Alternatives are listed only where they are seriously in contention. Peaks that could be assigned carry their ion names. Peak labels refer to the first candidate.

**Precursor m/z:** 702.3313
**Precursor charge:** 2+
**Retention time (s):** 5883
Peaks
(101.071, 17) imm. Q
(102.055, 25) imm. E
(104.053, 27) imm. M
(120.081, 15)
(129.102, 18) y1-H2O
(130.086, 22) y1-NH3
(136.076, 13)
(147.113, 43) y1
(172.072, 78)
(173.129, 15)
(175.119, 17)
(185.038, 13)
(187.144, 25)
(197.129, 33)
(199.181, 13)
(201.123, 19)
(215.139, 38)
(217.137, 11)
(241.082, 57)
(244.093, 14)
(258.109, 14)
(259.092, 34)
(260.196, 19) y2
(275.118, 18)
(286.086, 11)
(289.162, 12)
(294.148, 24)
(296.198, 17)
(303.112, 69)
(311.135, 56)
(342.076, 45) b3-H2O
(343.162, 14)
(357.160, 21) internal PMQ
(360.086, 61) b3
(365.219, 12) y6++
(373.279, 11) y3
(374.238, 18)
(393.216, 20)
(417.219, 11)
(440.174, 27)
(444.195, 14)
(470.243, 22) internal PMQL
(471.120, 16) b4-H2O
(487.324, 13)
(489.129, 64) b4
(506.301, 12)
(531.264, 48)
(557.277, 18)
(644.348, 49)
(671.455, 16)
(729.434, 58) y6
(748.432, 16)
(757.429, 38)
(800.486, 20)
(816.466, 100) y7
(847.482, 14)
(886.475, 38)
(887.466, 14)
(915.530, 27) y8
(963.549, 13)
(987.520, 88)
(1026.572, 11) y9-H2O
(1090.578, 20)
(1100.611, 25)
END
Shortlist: {"C[+39.9949]SEEVSPMQLIK": "moderate"}
Precursor neutral mass: 1402.648 Da

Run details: The study covers Homo sapiens and Mus musculus. The sample: material: pancreatic islets. Proteolysis was carried out with trypsin. The peptide ions were fragmented by HCD; the mass spectrometer was Q Exactive.